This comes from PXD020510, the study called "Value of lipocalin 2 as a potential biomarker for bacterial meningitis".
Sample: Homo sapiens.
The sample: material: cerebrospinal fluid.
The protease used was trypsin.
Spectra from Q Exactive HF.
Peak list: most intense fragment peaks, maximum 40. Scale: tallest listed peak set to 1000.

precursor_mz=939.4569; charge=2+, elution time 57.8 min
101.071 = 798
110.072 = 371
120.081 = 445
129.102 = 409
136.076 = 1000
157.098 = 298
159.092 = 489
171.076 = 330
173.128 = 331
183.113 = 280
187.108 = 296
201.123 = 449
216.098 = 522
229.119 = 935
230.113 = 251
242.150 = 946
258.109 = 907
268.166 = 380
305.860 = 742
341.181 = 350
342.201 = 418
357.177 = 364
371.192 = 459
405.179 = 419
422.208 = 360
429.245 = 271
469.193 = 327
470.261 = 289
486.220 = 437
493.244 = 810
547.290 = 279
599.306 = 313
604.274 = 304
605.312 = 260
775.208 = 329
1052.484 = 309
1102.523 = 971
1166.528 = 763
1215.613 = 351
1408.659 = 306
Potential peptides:
#1 LDLQEINNW[Dioxidation]VQAQM[Oxidation]K (0.85)
Modifications: dioxidation on W9 and oxidation on M14; Calculated monoisotopic mass: 1876.8989 Da; Bond coverage: 8 of 14; Protein match: Pigment epithelium-derived factor (SERPINF1, P36955); Protein positions: 175-189; Protein's organism: Homo sapiens; Order not shown by the fragments: L1-D2, N8-Q11, Q13-K15
Assigned peaks:
101.071 = 798 Q immonium
110.072 = 371 ?
120.081 = 445 ?
129.102 = 409 y1-H2O
136.076 = 1000 ?
157.098 = 298 ?
159.092 = 489 W immonium
171.076 = 330 ?
173.128 = 331 ?
183.113 = 280 ?
187.108 = 296 ?
201.123 = 449 a2
216.098 = 522 ?
229.119 = 935 b2
230.113 = 251 ?
242.150 = 946 ?
258.109 = 907 ?
268.166 = 380 ?
305.860 = 742 ?
341.181 = 350 ?
342.201 = 418 b3
357.177 = 364 internal-DLQ
371.192 = 459 internal-LQE
405.179 = 419 y3-NH3
422.208 = 360 y3
429.245 = 271 y4-CH4SO
469.193 = 327 ?
470.261 = 289 b4
486.220 = 437 internal-DLQE
493.244 = 810 y4
547.290 = 279 ?
599.306 = 313 b5
604.274 = 304 y5-NH3
605.312 = 260 ?
775.208 = 329 ?
1052.484 = 309 y8
1102.523 = 971 y9-CH4SO
1166.528 = 763 y9
1215.613 = 351 y10-CH4SO
1408.659 = 306 y11